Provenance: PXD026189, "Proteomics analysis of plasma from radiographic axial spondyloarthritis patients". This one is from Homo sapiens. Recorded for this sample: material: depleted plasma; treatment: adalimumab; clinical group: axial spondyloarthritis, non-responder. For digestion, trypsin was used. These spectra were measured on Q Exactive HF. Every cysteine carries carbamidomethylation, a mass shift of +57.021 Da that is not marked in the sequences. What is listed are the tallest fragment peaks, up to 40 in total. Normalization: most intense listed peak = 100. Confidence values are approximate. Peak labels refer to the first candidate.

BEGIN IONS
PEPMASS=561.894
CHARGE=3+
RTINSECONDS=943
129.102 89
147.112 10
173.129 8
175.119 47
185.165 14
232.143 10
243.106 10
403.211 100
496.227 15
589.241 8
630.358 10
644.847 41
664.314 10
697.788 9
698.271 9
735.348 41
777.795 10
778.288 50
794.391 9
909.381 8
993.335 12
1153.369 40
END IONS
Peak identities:
ion	m/z
y1	175.119
y3	403.211
y8(2+)	496.227
y11(2+)	698.271
y12(2+)	778.288
Proposed sequence: KCCEDGMREN[Deamidated]PMR (85%); else anything else (15%)
Chemical formula: C63H106N22O24S4
Monoisotopic mass: 1682.6633 Da
Share of listed intensity explained: 39%
Protein's organism: Homo sapiens
Measured neutral mass: 1682.660 Da
Residues the ladder does not order: C3-D5, G6-N10, P11-M12